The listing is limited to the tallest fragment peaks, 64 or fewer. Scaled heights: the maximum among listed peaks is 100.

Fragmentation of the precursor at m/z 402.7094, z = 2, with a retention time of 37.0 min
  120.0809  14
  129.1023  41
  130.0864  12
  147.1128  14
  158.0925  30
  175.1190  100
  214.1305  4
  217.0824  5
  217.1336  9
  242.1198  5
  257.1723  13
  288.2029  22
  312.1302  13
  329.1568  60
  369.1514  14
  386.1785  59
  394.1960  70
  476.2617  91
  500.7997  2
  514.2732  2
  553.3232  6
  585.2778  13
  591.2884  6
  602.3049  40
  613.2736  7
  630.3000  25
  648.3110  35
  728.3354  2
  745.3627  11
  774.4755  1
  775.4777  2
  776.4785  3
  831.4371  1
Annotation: {"immonium F": 120.0809, "y1-NH3": 158.0925, "y1": 175.1190, "b2": 214.1305, "b5++": 242.1198, "b3-NH3": 312.1302, "b3": 329.1568, "b4-NH3": 369.1514, "b4": 386.1785, "parent-NH3++": 394.1960, "y4": 476.2617, "y5": 591.2884, "a6": 602.3049, "b6-NH3": 613.2736, "b6": 630.3000, "y6": 648.3110}
Candidates:
1. RGDGPFR, probability 99%
Formula: C34H53N13O10
Precursor error: +0.5 ppm
Explained intensity: 78%
Cleavages seen: 6 of 6
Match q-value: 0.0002
Taxon: Homo sapiens
Termini: one end was not made by the enzyme
Order not shown by the fragments: none

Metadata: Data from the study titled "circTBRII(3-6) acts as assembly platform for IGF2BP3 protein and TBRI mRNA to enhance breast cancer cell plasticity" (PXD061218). Sample from Homo sapiens. Conditions of this sample: strain: MDA-MB-231; material: cell lysate; extract: RNA pull-down with biotinylated antisense probe, on-bead tryptic digest. Enzymatic digestion was performed using trypsin. Instrument and fragmentation method: Orbitrap Exploris 480, HCD.